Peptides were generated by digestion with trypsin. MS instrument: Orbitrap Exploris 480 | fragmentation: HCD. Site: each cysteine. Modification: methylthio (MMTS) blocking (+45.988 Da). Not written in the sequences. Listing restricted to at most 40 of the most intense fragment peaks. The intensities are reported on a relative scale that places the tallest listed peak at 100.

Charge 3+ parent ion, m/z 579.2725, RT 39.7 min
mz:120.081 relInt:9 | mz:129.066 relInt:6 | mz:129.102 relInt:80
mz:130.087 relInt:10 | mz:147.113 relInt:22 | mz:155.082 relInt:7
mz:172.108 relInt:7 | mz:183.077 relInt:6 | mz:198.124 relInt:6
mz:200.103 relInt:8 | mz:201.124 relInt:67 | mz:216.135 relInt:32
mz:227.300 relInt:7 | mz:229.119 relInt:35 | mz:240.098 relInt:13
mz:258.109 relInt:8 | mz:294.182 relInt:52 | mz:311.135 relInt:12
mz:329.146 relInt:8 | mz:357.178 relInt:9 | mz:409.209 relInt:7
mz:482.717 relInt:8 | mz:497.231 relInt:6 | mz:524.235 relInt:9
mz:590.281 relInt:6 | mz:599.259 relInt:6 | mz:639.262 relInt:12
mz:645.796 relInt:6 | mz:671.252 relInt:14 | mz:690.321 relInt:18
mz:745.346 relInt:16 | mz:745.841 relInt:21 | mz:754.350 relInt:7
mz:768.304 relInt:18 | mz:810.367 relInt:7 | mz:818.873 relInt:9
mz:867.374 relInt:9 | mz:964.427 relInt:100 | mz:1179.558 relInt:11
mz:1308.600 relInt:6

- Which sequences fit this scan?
  VEQAESKPVEDDDFK
Estimated confidence: confident
Runners-up: n/a

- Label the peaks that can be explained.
  m/z 147.113: y1 +K
m/z 294.182: y2 +F
m/z 409.209: y3 +D
m/z 524.235: y4 +D
m/z 639.262: y5 +D
m/z 768.304: y6 +E
m/z 867.374: y7 +V
m/z 964.427: y8 +P
m/z 482.717: y8^2
m/z 1179.558: y10 +SK
m/z 590.281: y10^2
m/z 1308.600: y11 +E
m/z 690.321: y12^2 +A
m/z 754.350: y13^2 +Q
m/z 818.873: y14^2 +E
m/z 229.119: b2 +VE
m/z 357.178: b3 +Q
m/z 129.102: y1-18
m/z 130.087: y1-17
m/z 645.796: y11-18^2
m/z 745.346: y13-18^2
m/z 745.841: y13-17^2
m/z 201.124: a2
m/z 172.108: QA-28 internal
m/z 198.124: SK-18 internal
m/z 200.103: QA internal
m/z 216.135: SK internal
m/z 240.098: EQ-18 internal
m/z 258.109: EQ internal
m/z 311.135: EQA-18 internal
m/z 329.146: EQA internal
m/z 671.252: PVEDDD internal
m/z 120.081: Imm-F

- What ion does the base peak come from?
  m/z 964.427 is due to y8, that is, the last 8 residues (PVEDDDFK), charge 1+.